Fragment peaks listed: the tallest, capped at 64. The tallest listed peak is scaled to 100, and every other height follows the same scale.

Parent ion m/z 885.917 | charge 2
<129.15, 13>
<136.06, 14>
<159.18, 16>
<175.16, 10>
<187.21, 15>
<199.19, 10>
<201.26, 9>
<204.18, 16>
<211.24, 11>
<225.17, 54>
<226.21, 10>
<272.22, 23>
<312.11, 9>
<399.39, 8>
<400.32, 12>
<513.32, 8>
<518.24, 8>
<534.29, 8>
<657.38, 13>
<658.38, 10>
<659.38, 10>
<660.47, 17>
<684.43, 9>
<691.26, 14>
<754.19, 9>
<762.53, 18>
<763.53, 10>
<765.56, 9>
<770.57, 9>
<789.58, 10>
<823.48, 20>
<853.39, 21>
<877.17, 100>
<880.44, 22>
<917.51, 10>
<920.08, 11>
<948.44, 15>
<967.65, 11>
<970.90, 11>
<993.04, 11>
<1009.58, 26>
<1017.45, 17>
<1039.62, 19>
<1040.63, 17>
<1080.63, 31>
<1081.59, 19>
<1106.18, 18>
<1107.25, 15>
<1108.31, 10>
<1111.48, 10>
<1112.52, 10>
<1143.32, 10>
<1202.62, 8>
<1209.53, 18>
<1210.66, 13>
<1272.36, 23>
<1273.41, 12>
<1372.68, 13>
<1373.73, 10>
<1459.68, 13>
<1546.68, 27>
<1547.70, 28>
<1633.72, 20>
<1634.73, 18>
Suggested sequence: HSSSYEAWYFLQPR
Match probability: 99%
Alternative assignments: nothing close
Modifications: none; Bond coverage: 13 of 13; Source protein: Ras GTPase-activating protein 3 (Rasa3, Q60790); Position in protein: 255-268; Neutral mass: 1769.819 Da; Order not shown by the fragments: none
Annotation: 175.16 y1+, 272.22 y2+, 400.32 y3+, 513.32 y4+, 660.47 y5+, 823.48 y6+, 1009.58 y7+, 1080.63 y8+, 1209.53 y9+, 1372.68 y10+, 1459.68 y11+, 1546.68 y12+, 1633.72 y13+, 225.17 b2+, 312.11 b3+, 399.39 b4+, 691.26 b6+, 948.44 b8+, 1111.48 b9+, 534.29 a5+, 877.17 precursor-H2O++, 136.06 immonium Y, 159.18 immonium W, 1081.59 y8+ isotope, 1210.66 y9+ isotope, 1373.73 y10+ isotope, 1547.70 y12+ isotope, 1634.73 y13+ isotope

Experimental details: Species sampled: Mus musculus. The sample: strain: Swiss; material: brain synaptic membrane fraction; time: postnatal day 15. Proteins were cut into peptides with trypsin. Run on Orbitrap Fusion, fragmented with HCD. Expect fragment mass errors of up to 0.5 m/z.